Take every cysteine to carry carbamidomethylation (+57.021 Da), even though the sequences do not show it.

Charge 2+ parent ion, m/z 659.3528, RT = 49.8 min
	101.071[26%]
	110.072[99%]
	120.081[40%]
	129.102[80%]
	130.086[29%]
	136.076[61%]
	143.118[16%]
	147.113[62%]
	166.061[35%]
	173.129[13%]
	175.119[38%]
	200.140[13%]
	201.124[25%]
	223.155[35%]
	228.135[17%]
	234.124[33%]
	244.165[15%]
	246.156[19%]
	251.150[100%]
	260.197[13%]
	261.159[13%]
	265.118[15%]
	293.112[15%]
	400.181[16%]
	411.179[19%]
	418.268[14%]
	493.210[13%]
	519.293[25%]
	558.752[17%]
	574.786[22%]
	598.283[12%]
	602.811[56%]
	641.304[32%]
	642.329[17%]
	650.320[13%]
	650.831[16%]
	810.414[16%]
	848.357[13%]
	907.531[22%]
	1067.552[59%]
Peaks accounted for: 101.071 = imm. Q | 110.072 = imm. H | 120.081 = imm. F | 129.102 = y1-H2O | 130.086 = y1-NH3 | 147.113 = y1 | 223.155 = a2 | 251.150 = b2 | 260.197 = y2 | 411.179 = b3 | 418.268 = y4 | 602.811 = y10++ | 650.831 = parent-NH3++ | 907.531 = y8 | 1067.552 = y9
Proposed peptides: {"LHCFQTLTGIK": "firm, 99%"}
Molecular formula: C59H96N16O16S
Explained intensity: 56%
Source protein: Trafficking protein particle complex subunit 4 (Trappc4, Q9ES56)
Organism: Mus musculus
Neutral mass: 1316.691 Da

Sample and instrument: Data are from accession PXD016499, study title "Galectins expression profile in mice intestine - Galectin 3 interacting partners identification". The sample under study is from Mus musculus. Sample conditions: strain: C57BL/6; material: jejunum enterocytes. Proteins were digested with trypsin. Spectra were acquired by HCD fragmentation.